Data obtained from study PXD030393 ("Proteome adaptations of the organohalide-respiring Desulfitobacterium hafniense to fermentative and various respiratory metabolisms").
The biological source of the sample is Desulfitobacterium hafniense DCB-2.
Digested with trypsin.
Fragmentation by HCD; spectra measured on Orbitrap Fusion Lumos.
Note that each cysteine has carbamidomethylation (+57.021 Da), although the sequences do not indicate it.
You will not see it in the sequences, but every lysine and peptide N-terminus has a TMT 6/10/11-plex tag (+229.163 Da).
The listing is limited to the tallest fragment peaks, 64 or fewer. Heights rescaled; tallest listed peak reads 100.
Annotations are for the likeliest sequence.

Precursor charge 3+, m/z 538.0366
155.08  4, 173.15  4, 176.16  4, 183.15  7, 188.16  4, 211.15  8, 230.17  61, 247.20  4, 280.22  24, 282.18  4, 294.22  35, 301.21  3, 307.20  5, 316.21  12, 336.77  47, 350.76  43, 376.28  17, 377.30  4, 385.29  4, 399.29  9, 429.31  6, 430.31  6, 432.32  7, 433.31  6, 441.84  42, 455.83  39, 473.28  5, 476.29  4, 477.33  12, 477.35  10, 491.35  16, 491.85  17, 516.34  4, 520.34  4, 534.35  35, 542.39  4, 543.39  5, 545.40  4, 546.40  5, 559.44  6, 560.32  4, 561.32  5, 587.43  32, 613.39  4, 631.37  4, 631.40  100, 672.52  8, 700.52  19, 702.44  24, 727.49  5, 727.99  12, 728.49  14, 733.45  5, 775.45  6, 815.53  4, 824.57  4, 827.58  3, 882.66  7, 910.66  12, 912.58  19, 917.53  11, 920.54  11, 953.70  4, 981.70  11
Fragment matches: 376.28 [y1], 477.33 [y2], 534.35 [y3], 631.40 [y4], 316.21 [y4++], 702.44 [y5], 815.53 [y6], 912.58 [y7], 587.43 [b1], 294.22 [b1++], 700.52 [b2], 350.76 [b2++], 399.29 [b3++], 910.66 [b4], 455.83 [b4++], 981.70 [b5], 491.35 [b5++], 516.34 [y3-H2O], 613.39 [y4-H2O], 307.20 [y4-H2O++], 559.44 [a1], 672.52 [a2], 882.66 [a4], 953.70 [a5], 155.08 [internal-PG], 183.15 [internal-IP-CO], 211.15 [internal-IP], 282.18 [internal-PLA], 230.17 [intact tag], 491.85 [b5++ 13C]
Proposed sequence: KIPLAPGTK, confident
PTMs: only the fixed ones | Formula: C67[13C]12H137N14[15N]3O17 | Monoisotopic mass: 1611.0692 Da | Precursor error: +11.6 ppm | Bond coverage: 8 of 8 | Organism: Desulfitobacterium hafniense | Observed mass: 1611.088 Da